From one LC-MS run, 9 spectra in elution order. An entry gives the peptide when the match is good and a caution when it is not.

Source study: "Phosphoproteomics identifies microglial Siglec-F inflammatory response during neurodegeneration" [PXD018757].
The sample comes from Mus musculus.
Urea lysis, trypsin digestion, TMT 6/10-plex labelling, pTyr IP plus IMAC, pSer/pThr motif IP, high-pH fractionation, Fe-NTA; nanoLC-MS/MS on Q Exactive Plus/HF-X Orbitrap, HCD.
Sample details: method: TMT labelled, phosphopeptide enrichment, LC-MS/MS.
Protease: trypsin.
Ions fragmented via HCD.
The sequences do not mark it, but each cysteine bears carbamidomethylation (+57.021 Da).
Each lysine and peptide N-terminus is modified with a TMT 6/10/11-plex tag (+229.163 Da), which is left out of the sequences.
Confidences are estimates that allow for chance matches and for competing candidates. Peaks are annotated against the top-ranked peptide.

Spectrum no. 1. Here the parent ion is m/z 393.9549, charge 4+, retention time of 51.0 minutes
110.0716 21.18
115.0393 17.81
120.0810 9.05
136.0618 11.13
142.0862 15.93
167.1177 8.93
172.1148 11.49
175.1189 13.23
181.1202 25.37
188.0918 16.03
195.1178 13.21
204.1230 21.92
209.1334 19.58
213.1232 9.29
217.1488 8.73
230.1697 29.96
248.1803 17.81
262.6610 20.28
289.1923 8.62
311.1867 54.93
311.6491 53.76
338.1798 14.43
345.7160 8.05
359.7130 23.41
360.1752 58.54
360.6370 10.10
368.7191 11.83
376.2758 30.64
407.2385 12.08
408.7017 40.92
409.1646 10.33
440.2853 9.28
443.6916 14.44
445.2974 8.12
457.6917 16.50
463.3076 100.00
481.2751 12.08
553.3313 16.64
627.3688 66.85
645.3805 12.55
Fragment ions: 230.17 whole tag; 311.65 b3-H3PO4++; 360.18 b4-H3PO4++; 360.64 b3++; 376.28 y1; 408.70 b5-H3PO4++; 409.16 b4++; 445.30 y2-H2O; 457.69 b5++; 463.31 y2
Likeliest peptide: S(ph)RS(ph)PPPVSK (prob. 0.99)
Organism: Mus musculus

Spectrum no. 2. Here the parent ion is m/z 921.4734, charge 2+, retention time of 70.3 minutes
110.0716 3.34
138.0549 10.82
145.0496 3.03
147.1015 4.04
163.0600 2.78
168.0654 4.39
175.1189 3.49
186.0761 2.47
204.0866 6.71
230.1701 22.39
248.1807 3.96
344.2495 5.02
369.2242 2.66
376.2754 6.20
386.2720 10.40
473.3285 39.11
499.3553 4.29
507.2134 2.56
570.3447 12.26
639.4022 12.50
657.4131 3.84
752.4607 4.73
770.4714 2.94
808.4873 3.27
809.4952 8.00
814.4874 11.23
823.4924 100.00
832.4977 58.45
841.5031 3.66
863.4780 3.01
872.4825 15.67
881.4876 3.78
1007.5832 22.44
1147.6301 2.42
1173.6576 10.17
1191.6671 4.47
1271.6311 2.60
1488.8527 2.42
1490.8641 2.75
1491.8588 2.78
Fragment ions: 230.17 whole tag; 376.28 y1; 386.27 b1; 473.33 y2; 499.36 b2; 639.40 y4-H3PO4; 752.46 b5-H2O; 770.47 b5; 872.48 prec-H3PO4++; 1007.58 b8-H3PO4; 1271.63 b10-H3PO4
Likeliest peptide: RLPSSPAS(ph)PS(ph)PK (prob. 0.90) or RLPSS(ph)PASPS(ph)PK (prob. 0.05)
Positional isomers that this scan does not fully resolve.
Organism: Mus musculus

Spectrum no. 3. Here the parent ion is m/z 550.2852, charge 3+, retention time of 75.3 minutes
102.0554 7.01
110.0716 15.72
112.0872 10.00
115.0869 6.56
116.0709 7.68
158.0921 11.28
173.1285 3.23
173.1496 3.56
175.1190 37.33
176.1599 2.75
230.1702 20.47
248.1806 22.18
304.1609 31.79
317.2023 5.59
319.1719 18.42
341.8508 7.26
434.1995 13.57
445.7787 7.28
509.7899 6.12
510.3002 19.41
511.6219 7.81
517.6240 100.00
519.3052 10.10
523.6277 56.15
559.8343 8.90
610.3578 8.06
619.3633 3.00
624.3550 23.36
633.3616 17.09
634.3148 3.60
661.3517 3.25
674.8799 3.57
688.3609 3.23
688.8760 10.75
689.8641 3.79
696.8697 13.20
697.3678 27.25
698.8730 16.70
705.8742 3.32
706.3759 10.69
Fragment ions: 102.06 E immonium; 112.09 R-NH3 immonium; 158.09 y1-NH3; 175.12 y1; 230.17 whole tag; 304.16 y2; 317.20 b1; 445.78 b4-H3PO4++; 509.79 y6++; 510.30 b5-H3PO4++; 517.62 prec-H3PO4+++; 559.83 b6-H3PO4++; 624.36 b7-H3PO4++; 688.88 b8-H3PO4++
Likeliest peptide: SFS(ph)KEVEER (prob. 0.90) or S(ph)FSKEVEER (prob. 0.10)
Positional isomers that this scan does not fully resolve.
Organism: Mus musculus

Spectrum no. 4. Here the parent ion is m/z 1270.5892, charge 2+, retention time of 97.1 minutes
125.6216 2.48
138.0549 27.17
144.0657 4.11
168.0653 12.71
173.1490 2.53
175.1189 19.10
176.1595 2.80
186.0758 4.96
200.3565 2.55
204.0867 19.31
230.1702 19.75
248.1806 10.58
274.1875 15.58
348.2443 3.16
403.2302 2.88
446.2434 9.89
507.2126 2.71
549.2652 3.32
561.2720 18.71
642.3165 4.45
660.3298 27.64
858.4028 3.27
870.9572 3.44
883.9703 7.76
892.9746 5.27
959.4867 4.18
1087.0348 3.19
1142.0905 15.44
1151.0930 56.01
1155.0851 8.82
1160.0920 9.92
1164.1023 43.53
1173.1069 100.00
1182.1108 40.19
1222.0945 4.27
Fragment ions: 175.12 y1; 230.17 whole tag; 274.19 y2; 403.23 y3; 446.24 b2; 561.27 b3; 642.32 y5-H2O; 858.40 b6-H3PO4; 959.49 y8
Likeliest peptide: TDDVS(ph)EKTS(ph)LADQEEVR (prob. 0.65) or TDDVS(ph)EKT(ph)SLADQEEVR (prob. 0.25) or TDDVSEKT(ph)S(ph)LADQEEVR (prob. 0.10)
Positional isomers that this scan does not fully resolve.
Organism: Mus musculus

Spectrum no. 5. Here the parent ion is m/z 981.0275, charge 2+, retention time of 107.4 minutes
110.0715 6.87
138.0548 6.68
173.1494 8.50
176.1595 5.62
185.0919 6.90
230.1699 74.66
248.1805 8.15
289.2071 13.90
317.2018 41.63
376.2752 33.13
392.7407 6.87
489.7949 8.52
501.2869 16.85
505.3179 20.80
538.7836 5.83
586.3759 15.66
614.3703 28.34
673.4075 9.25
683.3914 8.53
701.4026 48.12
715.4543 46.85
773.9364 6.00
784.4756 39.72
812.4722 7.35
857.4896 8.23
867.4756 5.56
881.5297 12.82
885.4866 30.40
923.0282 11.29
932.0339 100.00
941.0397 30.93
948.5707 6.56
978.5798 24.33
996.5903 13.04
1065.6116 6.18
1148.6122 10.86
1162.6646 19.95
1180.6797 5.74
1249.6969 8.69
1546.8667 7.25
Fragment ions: 185.09 PS internal; 230.17 whole tag; 289.21 a1; 317.20 b1; 376.28 y1; 489.79 y7-H3PO4++; 501.29 b3; 505.32 y2; 538.78 y7++; 586.38 a4; 614.37 b4; 673.41 a5; 683.39 b5-H2O; 701.40 b5; 715.45 y4; 773.94 y13-H3PO4++; 784.48 y5-H3PO4; 857.49 a7; 867.48 b7-H2O; 881.53 y6-H3PO4; 885.49 b7; 932.03 prec-H3PO4++; 978.58 y7-H3PO4; 1065.61 y8-H3PO4; 1148.61 b10-H3PO4; 1162.66 y9-H3PO4; 1249.70 y10-H3PO4; 1546.87 y13-H3PO4
Likeliest peptide: SPSLSPSPPS(ph)PIEK (prob. 0.99)
Organism: Mus musculus

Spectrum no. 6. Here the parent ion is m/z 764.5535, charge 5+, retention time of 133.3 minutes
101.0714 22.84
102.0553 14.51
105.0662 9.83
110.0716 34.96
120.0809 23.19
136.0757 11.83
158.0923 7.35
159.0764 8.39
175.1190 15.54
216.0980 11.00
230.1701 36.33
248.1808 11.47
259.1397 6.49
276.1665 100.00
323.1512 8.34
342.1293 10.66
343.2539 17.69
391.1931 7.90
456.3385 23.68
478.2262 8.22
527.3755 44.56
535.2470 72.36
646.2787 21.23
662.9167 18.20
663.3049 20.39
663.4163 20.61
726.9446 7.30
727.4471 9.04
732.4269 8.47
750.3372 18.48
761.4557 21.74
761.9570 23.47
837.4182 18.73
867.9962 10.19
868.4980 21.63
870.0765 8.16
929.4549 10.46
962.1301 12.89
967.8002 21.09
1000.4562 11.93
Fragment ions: 101.07 Q immonium; 102.06 E immonium; 110.07 H immonium; 120.08 F immonium; 158.09 y1-NH3; 159.08 AS internal; 175.12 y1; 216.10 SQ internal; 230.17 whole tag; 259.14 y2-NH3; 276.17 y2; 323.15 y6-H2O++; 342.13 PED internal; 343.25 b1; 391.19 y3; 456.34 b2; 478.23 y4; 527.38 b3; 535.25 y5; 646.28 y6-NH3; 662.92 b8++; 663.30 y6; 663.42 b8++ iso1; 726.94 b9++; 727.45 b9++ iso1; 750.34 y7; 761.46 b10-H3PO4++; 761.96 b10-H3PO4++ iso1; 868.50 b6
Likeliest peptide: LLAPEDVKQS(ph)PDEFCHSDFEDASQGSDTR (prob. 0.85) or LLAPEDVKQSPDEFCHS(ph)DFEDASQGSDTR (prob. 0.10)
Positional isomers that this scan does not fully resolve.
Organism: Mus musculus

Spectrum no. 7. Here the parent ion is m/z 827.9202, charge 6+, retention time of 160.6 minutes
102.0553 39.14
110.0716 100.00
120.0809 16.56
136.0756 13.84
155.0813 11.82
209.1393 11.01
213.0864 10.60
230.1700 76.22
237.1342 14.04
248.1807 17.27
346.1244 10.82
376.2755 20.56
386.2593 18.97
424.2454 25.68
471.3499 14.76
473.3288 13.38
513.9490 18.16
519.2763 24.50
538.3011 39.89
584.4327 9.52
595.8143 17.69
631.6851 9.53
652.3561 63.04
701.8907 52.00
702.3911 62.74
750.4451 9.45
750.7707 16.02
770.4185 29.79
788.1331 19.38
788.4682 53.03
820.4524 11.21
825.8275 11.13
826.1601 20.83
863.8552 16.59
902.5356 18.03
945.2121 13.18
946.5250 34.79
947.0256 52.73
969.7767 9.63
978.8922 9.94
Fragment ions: 102.06 E immonium; 110.07 H immonium; 136.08 Y immonium; 155.08 PG internal; 209.14 VH-CO internal; 230.17 whole tag; 237.13 VH internal; 346.12 TED internal; 376.28 y1; 424.25 y5++; 471.35 LK internal; 513.95 y11+++; 519.28 b3-H3PO4; 538.30 y7++; 584.43 ILK internal; 595.81 y8++; 652.36 y9++; 701.89 y10++; 702.39 y10++ iso1; 750.45 y16+++; 770.42 y11++; 788.13 y17+++; 788.47 y17+++ iso1; 825.83 y18+++; 826.16 y18+++ iso1; 946.53 y15++; 947.03 y15++ iso1
Likeliest peptide: GS(ph)YM(ox)EVEDNRS(ph)QVETEDLILKPGVVHVIDIDRGEEK (prob. 0.50) or GS(ph)YM(ox)EVEDNRSQVET(ph)EDLILKPGVVHVIDIDRGEEK (prob. 0.30) or GS(ph)Y(ph)M(ox)EVEDNRSQVETEDLILKPGVVHVIDIDRGEEK (prob. 0.05) or something else (prob. 0.15)
Positional isomers that this scan does not fully resolve.
Organism: Mus musculus

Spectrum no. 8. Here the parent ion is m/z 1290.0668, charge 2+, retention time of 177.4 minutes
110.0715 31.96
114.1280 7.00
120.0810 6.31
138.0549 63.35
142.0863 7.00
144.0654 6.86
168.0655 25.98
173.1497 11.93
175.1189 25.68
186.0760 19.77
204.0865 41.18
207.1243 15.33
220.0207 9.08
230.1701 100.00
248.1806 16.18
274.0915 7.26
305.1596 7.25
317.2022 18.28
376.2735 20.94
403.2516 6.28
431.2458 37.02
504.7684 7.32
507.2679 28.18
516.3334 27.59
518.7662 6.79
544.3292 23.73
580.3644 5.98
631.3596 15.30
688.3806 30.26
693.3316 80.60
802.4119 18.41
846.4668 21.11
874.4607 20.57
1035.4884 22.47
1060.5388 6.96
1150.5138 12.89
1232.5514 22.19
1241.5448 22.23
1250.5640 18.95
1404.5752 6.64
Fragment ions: 120.08 F immonium; 175.12 y1; 230.17 whole tag; 305.16 y2-NH3; 317.20 b1; 403.25 a2; 431.25 b2; 507.27 y5; 516.33 a3; 544.33 b3; 631.36 b4; 688.38 b5; 693.33 y7; 846.47 a6; 874.46 b6; 1035.49 y10; 1060.54 b7; 1150.51 y11
Likeliest peptide: SNISGWWSS(ph)DDNLDGEGGAFR (prob. 0.50) or SNISGWWS(ph)SDDNLDGEGGAFR (prob. 0.45)
Positional isomers that this scan does not fully resolve.
Organism: Mus musculus

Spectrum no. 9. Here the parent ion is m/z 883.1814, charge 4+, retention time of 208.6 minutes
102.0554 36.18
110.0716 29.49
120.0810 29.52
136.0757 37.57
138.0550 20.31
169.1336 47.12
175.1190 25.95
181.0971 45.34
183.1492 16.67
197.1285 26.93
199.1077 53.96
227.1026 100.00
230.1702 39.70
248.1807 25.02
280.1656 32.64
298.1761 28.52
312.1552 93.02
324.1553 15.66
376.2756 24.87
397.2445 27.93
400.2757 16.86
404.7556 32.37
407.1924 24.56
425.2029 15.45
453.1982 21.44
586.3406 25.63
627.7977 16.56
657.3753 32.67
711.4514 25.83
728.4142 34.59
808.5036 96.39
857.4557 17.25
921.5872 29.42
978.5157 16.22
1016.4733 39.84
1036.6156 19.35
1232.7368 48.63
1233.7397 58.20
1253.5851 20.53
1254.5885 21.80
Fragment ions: 102.06 E immonium; 175.12 y1; 230.17 whole tag; 280.17 PTV-H2O internal; 298.18 PTV internal; 312.16 PVD internal; 324.16 PEP internal; 397.24 PTVV internal; 400.28 b2; 404.76 y7++; 425.20 PEPT internal; 453.20 EPEP internal; 586.34 b4; 657.38 b5; 711.45 y6; 728.41 b6; 808.50 y7; 857.46 b7; 921.59 y8; 1036.62 y9; 1232.74 y11; 1233.74 y11 iso1
Likeliest peptide: VAGEAAET(ph)DS(ph)EPEPEPTVVPVDLPPLVVQR (prob. 0.40) or VAGEAAETDS(ph)EPEPEPT(ph)VVPVDLPPLVVQR (prob. 0.25) or VAGEAAET(ph)DSEPEPEPT(ph)VVPVDLPPLVVQR (prob. 0.20)
Positional isomers that this scan does not fully resolve.
Organism: Mus musculus